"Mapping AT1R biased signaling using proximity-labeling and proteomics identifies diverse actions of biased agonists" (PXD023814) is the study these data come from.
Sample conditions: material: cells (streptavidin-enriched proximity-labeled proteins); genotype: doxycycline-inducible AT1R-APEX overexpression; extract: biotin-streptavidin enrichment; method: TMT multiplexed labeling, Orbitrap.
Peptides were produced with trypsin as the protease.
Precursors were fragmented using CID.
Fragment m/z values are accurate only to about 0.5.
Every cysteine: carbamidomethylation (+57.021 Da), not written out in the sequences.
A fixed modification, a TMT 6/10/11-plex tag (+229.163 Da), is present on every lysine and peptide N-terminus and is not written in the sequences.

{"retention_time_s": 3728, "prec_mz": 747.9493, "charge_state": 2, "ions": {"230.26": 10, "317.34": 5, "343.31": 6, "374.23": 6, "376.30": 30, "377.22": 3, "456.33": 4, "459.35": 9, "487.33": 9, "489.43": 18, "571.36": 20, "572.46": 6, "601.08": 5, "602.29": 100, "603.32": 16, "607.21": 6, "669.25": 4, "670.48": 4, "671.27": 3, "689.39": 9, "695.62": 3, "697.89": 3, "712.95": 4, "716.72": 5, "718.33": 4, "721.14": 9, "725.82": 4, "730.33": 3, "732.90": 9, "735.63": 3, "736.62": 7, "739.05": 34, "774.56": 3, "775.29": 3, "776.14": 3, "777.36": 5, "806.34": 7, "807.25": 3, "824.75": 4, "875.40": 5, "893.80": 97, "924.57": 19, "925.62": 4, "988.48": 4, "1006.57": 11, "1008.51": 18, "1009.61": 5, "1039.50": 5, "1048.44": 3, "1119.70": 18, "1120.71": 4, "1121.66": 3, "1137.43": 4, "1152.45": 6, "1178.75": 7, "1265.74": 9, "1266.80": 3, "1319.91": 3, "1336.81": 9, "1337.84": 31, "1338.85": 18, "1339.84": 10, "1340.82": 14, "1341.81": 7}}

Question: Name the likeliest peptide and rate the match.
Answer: SGIDFGSLLK
How sure: confident, 99%

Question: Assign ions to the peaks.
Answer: 317.34: b1 | 374.23: b2 | 376.30: y1 | 377.22: y1 13C | 459.35: a3 | 487.33: b3 | 489.43: y2 | 602.29: b4 or y3 | 689.39: y4 | 739.05: precursor-H2O^2 | 806.34: b6 | 807.25: b6 13C | 893.80: y6 | 988.48: b8-H2O | 1006.57: b8 | 1008.51: y7 | 1009.61: y7 13C | 1119.70: b9 | 1120.71: b9 13C | 1178.75: y9

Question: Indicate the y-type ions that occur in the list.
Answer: y1, y2, y4, y6, y7 and y9.

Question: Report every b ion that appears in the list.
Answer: b1, b2, b3, b6, b8 and b9.

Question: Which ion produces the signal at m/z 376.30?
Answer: The peak at m/z 376.30 is the ion y1, which here means the last residue (K), charge 1+.